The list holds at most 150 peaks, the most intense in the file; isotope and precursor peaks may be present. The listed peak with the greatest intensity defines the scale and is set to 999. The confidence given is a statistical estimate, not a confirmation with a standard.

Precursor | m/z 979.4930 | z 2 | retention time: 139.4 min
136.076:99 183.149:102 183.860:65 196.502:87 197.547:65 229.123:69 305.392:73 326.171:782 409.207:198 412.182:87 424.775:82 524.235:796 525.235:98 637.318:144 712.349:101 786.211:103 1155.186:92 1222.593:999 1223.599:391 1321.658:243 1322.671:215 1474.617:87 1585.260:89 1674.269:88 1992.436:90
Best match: (-17.03)-QSPIDIVPNEAVYDSSLK
Match probability: 90%
Modifications: cyclisation to pyroglutamate on the N-terminus; Elemental formula: C87H136N20O31; Matched intensity: 79%; Bond coverage: 5 of 17; Protein match: Carbonic anhydrase (cahz, A0A671VMP8); Organism: Sparus aurata; Neutral mass: 1956.971 Da; Stretches of unproven order: Q1-I4, P8-V12, Y13-K18
Marked peaks: 712.35 [y6]; 1222.59 [y11]; 1321.66 [y12 +V]; 409.21 [b4]; 524.24 [b5 +D]; 637.32 [b6 +I]; 326.17 [PID internal]; 412.18 [PNEA internal]; 136.08 [immonium Y]; 525.24 [b5 M+1]; 1223.60 [y11 M+1]; 1322.67 [y12 M+1]

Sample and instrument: This sample is of Sparus aurata origin. Sample details: material: liver; trial: net handling; time: 45 days. The peptides come from proteins digested with trypsin. Spectra were acquired on Q Exactive.